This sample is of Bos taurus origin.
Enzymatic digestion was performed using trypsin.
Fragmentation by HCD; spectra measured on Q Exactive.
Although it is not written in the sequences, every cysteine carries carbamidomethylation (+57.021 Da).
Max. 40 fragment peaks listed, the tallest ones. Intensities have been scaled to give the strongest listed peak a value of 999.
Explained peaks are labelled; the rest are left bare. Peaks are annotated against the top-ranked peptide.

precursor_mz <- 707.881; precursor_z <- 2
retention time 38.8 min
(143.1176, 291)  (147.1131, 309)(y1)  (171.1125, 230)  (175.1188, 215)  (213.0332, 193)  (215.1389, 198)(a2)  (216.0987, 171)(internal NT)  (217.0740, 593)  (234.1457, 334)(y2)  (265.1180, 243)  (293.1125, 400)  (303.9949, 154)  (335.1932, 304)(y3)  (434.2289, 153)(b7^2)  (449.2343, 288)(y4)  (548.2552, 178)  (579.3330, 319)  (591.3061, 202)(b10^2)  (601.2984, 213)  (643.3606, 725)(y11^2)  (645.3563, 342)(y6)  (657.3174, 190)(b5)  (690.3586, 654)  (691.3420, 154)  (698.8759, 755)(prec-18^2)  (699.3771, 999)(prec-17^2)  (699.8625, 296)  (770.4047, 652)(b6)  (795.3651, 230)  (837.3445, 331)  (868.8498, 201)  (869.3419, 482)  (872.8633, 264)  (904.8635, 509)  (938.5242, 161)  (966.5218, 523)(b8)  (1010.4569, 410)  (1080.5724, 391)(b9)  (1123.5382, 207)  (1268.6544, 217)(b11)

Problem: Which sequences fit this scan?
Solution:
  EIREELPVNTSK (confident, 99%)

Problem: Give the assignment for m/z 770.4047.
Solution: mz=770.4047; ion=b6; description=the first 6 residues (EIREEL), charge 1+

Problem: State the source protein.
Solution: Metadherin (MTDH, A0A3Q1MQI0), residues 499 to 510.

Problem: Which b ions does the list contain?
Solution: b5, b6, b7, b8, b9, b10 and b11.